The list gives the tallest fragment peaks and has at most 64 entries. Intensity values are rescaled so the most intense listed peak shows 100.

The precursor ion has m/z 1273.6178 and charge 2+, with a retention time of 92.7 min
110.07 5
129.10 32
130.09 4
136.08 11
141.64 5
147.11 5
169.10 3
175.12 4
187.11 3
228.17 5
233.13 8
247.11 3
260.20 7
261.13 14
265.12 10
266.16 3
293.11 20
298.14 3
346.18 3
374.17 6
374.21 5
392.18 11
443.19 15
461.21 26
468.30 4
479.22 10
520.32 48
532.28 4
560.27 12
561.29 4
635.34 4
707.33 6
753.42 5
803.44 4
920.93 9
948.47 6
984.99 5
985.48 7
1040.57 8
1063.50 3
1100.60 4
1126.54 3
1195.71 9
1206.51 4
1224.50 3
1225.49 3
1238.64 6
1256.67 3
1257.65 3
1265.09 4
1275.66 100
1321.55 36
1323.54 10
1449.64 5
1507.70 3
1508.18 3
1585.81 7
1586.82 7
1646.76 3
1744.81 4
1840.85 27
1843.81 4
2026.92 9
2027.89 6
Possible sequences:
1. EYVSVKPPNGESC(cam)STYLDPYIK	99%
Chemical formula: C114H172N26O38S
Calculated monoisotopic mass: 2545.2047 Da
Mass error: +6.4 ppm
Bond coverage: 11 of 21
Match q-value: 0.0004
Source protein: Pleiotropic ABC efflux transporter of multiple drugs CDR1 (CDR1, Q5ANA3)
Location: 1406-1427
Organism: Candida albicans
Explained peaks: {"y4": 520.32, "y1-18": 129.10, "y16": 1840.85, "b4-18": 461.21, "b2": 293.11, "b5-18": 560.27, "imm Y": 136.08, "b3": 392.18, "b4": 479.22, "a2": 265.12, "y16^2": 920.93, "b18": 2026.92, "y2": 260.20, "b3-18": 374.17, "y1": 147.11, "y17^2": 984.99, "y1-17": 130.09, "y5": 635.34, "parent-17^2": 1265.09, "b7": 803.44, "y14": 1646.76}

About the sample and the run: Biological source: Candida albicans. Experimental condition: material: isolated mitochondria; extract: FASP trypsin digest. Peptides were generated by digestion with trypsin. Instrument: LTQ Orbitrap Elite, HCD.